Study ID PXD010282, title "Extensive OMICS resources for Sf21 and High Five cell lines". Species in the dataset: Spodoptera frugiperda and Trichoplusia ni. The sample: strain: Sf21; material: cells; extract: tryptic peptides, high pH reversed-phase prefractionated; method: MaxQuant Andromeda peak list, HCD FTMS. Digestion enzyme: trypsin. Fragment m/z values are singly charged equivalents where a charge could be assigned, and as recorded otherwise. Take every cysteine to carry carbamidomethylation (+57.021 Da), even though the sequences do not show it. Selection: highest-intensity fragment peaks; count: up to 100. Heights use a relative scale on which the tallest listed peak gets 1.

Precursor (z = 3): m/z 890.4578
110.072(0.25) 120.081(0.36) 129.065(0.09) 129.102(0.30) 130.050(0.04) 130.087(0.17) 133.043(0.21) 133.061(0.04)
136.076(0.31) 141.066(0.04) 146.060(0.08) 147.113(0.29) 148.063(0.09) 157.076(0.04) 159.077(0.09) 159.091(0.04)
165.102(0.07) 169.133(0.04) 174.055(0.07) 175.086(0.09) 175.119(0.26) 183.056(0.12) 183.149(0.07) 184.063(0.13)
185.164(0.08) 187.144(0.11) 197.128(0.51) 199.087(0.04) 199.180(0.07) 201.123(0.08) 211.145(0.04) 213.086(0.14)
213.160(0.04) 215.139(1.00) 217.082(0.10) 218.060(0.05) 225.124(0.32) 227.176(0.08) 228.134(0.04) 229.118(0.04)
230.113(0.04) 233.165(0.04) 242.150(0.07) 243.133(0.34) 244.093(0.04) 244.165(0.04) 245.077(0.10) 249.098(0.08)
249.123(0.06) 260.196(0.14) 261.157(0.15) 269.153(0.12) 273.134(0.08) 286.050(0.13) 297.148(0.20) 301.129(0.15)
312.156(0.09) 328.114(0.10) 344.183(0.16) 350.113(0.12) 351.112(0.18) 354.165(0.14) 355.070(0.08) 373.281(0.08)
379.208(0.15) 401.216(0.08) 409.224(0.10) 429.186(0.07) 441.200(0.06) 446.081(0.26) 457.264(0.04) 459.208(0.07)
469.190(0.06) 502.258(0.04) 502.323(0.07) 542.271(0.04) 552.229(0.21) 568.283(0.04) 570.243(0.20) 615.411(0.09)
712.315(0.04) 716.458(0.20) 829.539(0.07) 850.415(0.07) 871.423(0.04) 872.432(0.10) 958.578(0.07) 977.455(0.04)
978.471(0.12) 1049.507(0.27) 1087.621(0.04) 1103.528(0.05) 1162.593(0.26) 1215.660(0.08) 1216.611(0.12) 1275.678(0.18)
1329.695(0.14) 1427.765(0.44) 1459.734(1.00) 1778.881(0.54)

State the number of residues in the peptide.
Residues: 22.

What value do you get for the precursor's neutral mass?
2668.352 Da = 3 × (m/z − 1.00728).

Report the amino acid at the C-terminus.
Lysine, symbol K.

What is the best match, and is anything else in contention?
1) ELEDTLLQHYPDQEEITLELLK (confidence 0.99)

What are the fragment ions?
110.072 is Imm-H | 129.102 is y1-H2O | 130.087 is y1-NH3 | 136.076 is Imm-Y | 147.113 is y1 | 187.144 is y3++ | 215.139 is a2 | 225.124 is b2-H2O | 243.133 is b2 | 260.196 is y2 | 344.183 is a3 | 354.165 is b3-H2O | 373.281 is y3 | 379.208 is internal LQH | 429.186 is internal QHY | 457.264 is internal EITL | 459.208 is internal LEDT | 469.190 is b4-H2O | 502.323 is y4 | 542.271 is internal LQHY | 570.243 is b5-H2O | 615.411 is y5 | 712.315 is internal PDQEEI | 716.458 is y6 | 829.539 is y7 | 958.578 is y8 | 977.455 is b16++ | 1087.621 is y9 | 1427.765 is y12

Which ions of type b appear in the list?
b2 and b16.

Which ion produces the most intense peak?
At m/z 215.139 the ion is a2, which denotes the first 2 residues (EL), charge 1+, minus CO.

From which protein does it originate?
SFRICE_004621 (SFRICE_004621, A0A2H1VSX8, Spodoptera frugiperda), residues 457 to 478 (shared; other genes: 1).